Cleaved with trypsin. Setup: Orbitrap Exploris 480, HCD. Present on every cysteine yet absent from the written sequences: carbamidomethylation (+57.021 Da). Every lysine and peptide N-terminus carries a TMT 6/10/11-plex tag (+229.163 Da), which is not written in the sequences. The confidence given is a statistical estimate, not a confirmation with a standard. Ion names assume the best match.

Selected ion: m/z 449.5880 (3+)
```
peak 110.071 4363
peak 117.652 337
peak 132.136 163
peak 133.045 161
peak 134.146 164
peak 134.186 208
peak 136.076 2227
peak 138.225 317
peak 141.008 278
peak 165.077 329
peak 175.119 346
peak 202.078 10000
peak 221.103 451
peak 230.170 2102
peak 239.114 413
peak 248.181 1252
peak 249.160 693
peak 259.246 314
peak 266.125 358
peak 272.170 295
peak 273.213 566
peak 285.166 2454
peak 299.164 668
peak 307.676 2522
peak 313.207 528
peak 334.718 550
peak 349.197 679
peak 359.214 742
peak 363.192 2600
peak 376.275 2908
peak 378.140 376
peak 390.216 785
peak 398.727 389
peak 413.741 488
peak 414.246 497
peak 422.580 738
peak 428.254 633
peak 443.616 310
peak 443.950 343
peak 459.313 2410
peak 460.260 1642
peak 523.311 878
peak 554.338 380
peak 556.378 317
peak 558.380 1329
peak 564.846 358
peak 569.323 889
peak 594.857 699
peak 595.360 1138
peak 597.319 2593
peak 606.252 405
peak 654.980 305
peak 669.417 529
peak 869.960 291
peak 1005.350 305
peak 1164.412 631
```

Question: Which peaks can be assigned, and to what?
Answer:
m/z 376.275: y1 +K
m/z 523.311: y2 +M[Oxidation]
m/z 359.214: b1 +E
m/z 460.260: b2 +T
m/z 597.319: b3 +H
m/z 299.164: b3++
m/z 363.192: b4++ +Q
m/z 459.313: y2-CH4SO
m/z 558.380: y3-CH4SO
m/z 569.323: a3
m/z 428.254: prec-CH4SO+++
m/z 110.071: imm H
m/z 230.170: intact tag

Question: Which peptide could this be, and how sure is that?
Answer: ETHQVM[Oxidation]K (firm)

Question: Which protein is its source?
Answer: RidA family protein (EG352_17000, A0A1Z3W795, Chryseobacterium indologenes), residues 49 to 55; number of other genes with the same peptide: 5.

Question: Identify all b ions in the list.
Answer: b1, b2, b3 and b4.